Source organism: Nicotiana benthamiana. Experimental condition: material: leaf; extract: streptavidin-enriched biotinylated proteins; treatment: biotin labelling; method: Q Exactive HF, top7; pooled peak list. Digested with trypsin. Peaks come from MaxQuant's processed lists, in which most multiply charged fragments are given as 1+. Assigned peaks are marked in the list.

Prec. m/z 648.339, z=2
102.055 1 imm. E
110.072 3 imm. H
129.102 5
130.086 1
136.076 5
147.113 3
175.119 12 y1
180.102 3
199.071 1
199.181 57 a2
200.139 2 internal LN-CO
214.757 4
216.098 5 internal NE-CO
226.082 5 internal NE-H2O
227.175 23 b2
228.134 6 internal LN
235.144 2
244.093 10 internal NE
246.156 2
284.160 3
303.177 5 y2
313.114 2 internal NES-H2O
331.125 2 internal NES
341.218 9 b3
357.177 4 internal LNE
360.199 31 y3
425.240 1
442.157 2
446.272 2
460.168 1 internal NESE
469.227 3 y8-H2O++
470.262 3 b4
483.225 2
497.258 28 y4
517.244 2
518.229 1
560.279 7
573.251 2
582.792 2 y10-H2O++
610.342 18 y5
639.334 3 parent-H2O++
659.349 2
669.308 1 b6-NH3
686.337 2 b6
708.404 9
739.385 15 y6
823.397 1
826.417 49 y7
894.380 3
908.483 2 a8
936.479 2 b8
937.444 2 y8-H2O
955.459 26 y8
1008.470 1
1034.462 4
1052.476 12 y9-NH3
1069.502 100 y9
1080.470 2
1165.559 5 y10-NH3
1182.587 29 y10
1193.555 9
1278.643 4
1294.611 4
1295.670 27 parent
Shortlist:
  ILNESELHGQR	near certain
Modifications: none
Chemical formula: C54H90N18O19
Calculated monoisotopic mass: 1294.6630 Da
Matched intensity: 85%
Backbone bonds with an ion: 10 of 10
Precursor neutral mass: 1294.663 Da
Stretches of unproven order: none